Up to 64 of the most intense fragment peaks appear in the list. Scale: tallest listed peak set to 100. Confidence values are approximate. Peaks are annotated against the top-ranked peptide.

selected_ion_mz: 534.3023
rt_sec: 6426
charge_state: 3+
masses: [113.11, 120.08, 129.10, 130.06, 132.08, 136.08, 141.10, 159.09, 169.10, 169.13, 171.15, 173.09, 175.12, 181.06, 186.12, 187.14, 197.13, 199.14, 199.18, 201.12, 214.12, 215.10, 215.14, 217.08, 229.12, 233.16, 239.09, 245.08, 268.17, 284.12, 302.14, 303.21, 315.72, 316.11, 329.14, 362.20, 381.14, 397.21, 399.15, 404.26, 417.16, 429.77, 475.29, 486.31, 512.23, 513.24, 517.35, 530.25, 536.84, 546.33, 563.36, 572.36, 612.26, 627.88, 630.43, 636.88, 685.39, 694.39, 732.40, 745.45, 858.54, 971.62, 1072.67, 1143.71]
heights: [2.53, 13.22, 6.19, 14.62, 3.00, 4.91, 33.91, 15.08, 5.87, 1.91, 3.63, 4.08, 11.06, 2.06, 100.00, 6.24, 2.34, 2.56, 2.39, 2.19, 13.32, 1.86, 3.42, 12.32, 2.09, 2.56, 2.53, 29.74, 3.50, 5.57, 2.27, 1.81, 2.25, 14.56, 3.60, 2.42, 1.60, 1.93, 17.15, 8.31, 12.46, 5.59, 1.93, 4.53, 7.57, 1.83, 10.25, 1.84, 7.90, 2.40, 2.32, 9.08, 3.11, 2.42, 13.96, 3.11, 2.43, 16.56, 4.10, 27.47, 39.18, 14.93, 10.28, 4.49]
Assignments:
175.12: y1 +R
303.21: y2 +K
404.26: y3 +T
517.35: y4 +L
630.43: y5 +I
315.72: y5++
745.45: y6 +D
858.54: y7 +I
429.77: y7++
971.62: y8 +I
486.31: y8++
1072.67: y9 +T
536.84: y9++
1143.71: y10 +A
572.36: y10++
636.88: y11++ +E
694.39: y12++ +D
214.12: b2 +[Carbamidomethyl]-GV
329.14: b3 +D
563.36: y10-H2O++
685.39: y12-H2O++
612.26: b6-H2O
186.12: a2
173.09: int AT
187.14: int TI-CO
197.13: int TI-H2O
201.12: int ID-CO
215.10: int VD
215.14: int TI
217.08: int DE-CO
229.12: int ID
245.08: int DE
284.12: int EAT-H2O
302.14: int EAT
316.11: int DEA
417.16: int DEAT
First choice: [Carbamidomethyl]-GVDEATIIDILTKR
Confidence in the match: moderate
Neutral mass: 1599.885 Da

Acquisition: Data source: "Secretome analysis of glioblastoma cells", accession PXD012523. The sample material stems from Homo sapiens. Experimental condition: strain: LN308 glioblastoma cell line; material: conditioned medium (secretome); medium: serum-free DMEM; extract: ethanol-precipitated proteins, tryptic digest. The digesting enzyme was trypsin. Tandem mass spectra were obtained on Q Exactive by means of HCD fragmentation.